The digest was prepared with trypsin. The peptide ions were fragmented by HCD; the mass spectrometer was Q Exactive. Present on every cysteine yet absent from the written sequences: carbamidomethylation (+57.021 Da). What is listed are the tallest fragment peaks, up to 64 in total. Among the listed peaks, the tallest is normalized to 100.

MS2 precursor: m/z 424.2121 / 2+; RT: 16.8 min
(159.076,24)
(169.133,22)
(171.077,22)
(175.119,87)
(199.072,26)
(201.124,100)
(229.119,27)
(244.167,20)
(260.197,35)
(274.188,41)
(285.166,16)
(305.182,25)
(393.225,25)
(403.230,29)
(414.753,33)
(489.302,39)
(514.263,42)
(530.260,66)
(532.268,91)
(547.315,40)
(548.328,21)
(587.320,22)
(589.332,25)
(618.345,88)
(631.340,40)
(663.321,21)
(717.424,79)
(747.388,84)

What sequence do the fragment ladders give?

The precursor m/z of 424.2121 at charge 2+ translates to a neutral mass of 846.410 Da.

y-ion ladder, read starting at the C-terminus, from H2O plus a proton (19.018):
y1 175.119: +156.101 = R
y2 274.188: +99.069 = V
y3 403.230: +129.042 = E
y4 532.268: +129.038 = E
y5 631.340: +99.072 = V
Subtracting the last y ion from MH+: 216.08 = a gap, perhaps D + T, or E + S

These singly charged ions give only part of the sequence: {216.08}VEEVR.

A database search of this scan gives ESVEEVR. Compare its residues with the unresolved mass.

ES accounts for the 216.08 gap (calc. 216.075).
Its calculated mass is 846.408 Da, and the precursor gives 846.410.

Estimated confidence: almost certain, 99%
Peaks accounted for: y1 = 175.119; b2-H2O = 199.072; y2 = 274.188; y3 = 403.230; y4-H2O = 514.263; y4 = 532.268; y5 = 631.340
Likely interfering peptide: VEELAGTK, 2+, precursor 423.73. Ions: b2 = 229.119; y3 = 305.182; y5 = 489.302; y6 = 618.345; y7 = 747.388